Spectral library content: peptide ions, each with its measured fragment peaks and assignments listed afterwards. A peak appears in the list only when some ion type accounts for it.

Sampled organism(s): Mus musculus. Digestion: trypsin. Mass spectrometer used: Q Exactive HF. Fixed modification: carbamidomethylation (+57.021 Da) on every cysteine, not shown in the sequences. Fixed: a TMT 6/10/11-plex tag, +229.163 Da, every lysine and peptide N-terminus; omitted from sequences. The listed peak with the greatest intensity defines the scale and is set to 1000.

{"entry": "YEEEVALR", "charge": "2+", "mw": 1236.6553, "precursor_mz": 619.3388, "peak_list": [[102.06, 162, "Imm-E"], [112.09, 48, "Imm-R-NH3"], [136.08, 168, "Imm-Y"], [158.09, 198, "y1-NH3"], [175.12, 967, "y1"], [230.17, 1000, "whole tag"], [271.18, 151, "y2-NH3"], [342.21, 51, "y3-NH3"], [358.16, 36, "internal EEV"], [359.24, 46, "y3"], [365.24, 59, "a1"], [393.23, 106, "b1"], [458.31, 169, "y4"], [522.28, 62, "b2"], [587.35, 53, "y5"], [651.32, 209, "b3"], [716.39, 114, "y6"], [752.37, 65, "a4"], [780.36, 570, "b4"], [845.44, 118, "y7"], [851.43, 125, "a5"], [879.43, 272, "b5"], [950.47, 237, "b6"]]}
Est. probability: 0.99

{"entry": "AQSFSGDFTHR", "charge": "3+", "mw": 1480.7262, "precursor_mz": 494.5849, "peak_list": [[101.07, 19, "Imm-Q"], [110.07, 206, "Imm-H"], [120.08, 1000, "Imm-F"], [145.06, 19, "internal SG"], [158.09, 28, "y1-NH3"], [175.12, 253, "y1"], [207.11, 19, "internal SF-CO"], [217.10, 13, "internal SF-H2O"], [230.17, 272, "whole tag"], [235.11, 48, "internal SF"], [273.21, 48, "a1"], [280.65, 22, "y4++"], [295.15, 64, "y2-NH3"], [301.21, 155, "b1"], [312.18, 61, "y2"], [413.23, 68, "y3"], [429.27, 239, "b2"], [488.30, 97, "a3"], [498.29, 91, "b3-H2O"], [516.30, 278, "b3"], [560.30, 166, "y4"], [635.37, 52, "a4"], [663.37, 21, "b4"], [732.34, 69, "y6"], [819.37, 102, "y7"], [922.45, 43, "b7"]]}
Est. probability: 0.99

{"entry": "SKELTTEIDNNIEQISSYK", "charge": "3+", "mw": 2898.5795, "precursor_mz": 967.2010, "peak_list": [[230.17, 315, "whole tag"], [376.28, 380, "y1"], [539.34, 282, "y2"], [559.85, 91, "b6++"], [615.36, 67, "b7-H2O++"], [624.37, 915, "b7++"], [626.37, 476, "y3"], [680.91, 157, "b8++"], [713.41, 1000, "y4"], [738.42, 843, "b9++"], [795.45, 433, "b10++"], [803.50, 80, "b3"], [826.49, 369, "y5"], [843.45, 107, "b11-H2O++"], [843.95, 207, "b11-NH3++"], [852.47, 715, "b11++"], [900.49, 72, "b12-NH3++"], [909.00, 224, "b12++"], [937.52, 97, "y6-NH3"], [954.54, 212, "y6"], [965.01, 82, "b13-NH3++"], [973.53, 213, "b13++"], [1029.04, 72, "b14-NH3++"], [1037.55, 66, "b14++"], [1065.58, 79, "y7-H2O"], [1083.59, 329, "y7"], [1196.67, 84, "y8"], [1247.71, 85, "b7"], [1475.84, 82, "b9"]]}
Est. probability: 0.99